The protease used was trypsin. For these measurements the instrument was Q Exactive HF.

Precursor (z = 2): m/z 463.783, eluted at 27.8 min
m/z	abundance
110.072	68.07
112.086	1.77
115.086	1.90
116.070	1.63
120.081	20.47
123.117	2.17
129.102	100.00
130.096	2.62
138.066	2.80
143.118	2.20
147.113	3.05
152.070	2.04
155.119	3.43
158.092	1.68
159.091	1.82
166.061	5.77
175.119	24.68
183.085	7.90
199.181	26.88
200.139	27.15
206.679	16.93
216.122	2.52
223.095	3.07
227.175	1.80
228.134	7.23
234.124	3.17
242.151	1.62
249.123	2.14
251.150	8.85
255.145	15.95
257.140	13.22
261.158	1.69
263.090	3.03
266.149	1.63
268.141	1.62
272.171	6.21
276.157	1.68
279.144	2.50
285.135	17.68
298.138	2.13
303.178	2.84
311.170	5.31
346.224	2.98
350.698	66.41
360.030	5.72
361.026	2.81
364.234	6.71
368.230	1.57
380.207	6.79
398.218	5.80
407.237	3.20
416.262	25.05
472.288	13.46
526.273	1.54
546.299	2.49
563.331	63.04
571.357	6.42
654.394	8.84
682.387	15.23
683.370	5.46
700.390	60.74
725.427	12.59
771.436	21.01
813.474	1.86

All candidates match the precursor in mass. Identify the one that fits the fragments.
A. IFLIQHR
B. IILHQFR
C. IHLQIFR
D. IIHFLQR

Answer: D
Matched b and y ions by option: 4 for A, 6 for B, 6 for C and 10 for D.

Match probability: 0.99
Peak labels: 110.07 is Imm-H, 350.70 is y5^2+, 563.33 is y4, 700.39 is y5, 199.18 is a2, 416.26 is y3, 175.12 is y1, 120.08 is Imm-F, 285.14 is internal HF, 257.14 is internal HF-28, 251.15 is internal IH, 364.23 is b3, 398.22 is internal IHF, 683.37 is y5-17, 407.24 is y6^2+, 346.22 is b3-18, 303.18 is y2, 546.30 is y4-17, 813.47 is y6, 227.18 is b2, 112.09 is Imm-R-17, 261.16 is internal FL, 158.09 is y1-17, 242.15 is internal LQ